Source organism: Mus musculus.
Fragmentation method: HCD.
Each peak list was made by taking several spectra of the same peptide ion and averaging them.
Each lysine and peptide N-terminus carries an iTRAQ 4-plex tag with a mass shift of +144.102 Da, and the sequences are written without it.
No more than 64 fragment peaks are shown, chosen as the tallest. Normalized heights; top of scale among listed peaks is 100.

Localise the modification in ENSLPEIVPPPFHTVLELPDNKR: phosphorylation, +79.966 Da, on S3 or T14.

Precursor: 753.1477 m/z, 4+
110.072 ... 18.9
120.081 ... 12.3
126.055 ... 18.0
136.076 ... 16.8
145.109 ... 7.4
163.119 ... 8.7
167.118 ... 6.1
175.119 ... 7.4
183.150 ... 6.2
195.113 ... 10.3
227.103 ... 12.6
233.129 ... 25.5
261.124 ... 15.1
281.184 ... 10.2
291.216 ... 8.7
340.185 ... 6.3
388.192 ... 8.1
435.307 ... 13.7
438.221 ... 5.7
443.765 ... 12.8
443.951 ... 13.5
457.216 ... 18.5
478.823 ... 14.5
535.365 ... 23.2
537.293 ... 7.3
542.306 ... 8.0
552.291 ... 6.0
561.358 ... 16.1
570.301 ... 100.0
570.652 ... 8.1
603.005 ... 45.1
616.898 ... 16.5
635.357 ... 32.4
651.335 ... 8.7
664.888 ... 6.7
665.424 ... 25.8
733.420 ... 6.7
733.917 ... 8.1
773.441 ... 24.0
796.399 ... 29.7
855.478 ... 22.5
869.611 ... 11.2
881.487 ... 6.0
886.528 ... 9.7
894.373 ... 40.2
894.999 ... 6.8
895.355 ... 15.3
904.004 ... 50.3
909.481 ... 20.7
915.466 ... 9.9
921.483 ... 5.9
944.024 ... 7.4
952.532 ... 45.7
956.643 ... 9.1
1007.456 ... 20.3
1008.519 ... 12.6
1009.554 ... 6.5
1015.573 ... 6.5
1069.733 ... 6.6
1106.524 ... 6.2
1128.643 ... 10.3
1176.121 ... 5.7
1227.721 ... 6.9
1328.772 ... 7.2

The site is S3, and the peptide is written ENS(ph)LPEIVPPPFHTVLELPDNKR. Ion(s) y14+++ at 603.005, y14++ at 904.004 and y15++ at 952.532: match for S3, no match for T14.

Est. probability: 99%
What each peak is: 110.072 = imm(H), 120.081 = imm(F), 145.109 = whole tag, 167.118 = internal PP-CO, 175.119 = y1, 195.113 = internal PP, 227.103 = internal PE, 281.184 = y3++, 340.185 = internal LPE, 388.192 = b2, 443.765 = y6++, 457.216 = b3-H3PO4, 561.358 = y3, 570.301 = b4-H3PO4, 570.652 = y13+++, 603.005 = y14+++, 635.357 = y15+++, 664.888 = y10++, 733.420 = y11++, 733.917 = y11++ isotope, 773.441 = y5, 796.399 = b6-H3PO4, 855.478 = y13++, 886.528 = y6, 894.373 = b6, 894.999 = y14-H2O++, 904.004 = y14++, 909.481 = b7-H3PO4, 944.024 = y15-NH3++, 952.532 = y15++, 1007.456 = b7, 1015.573 = y7, 1106.524 = b8, 1128.643 = y8, 1176.121 = b20-H3PO4++, 1227.721 = y9, 1328.772 = y10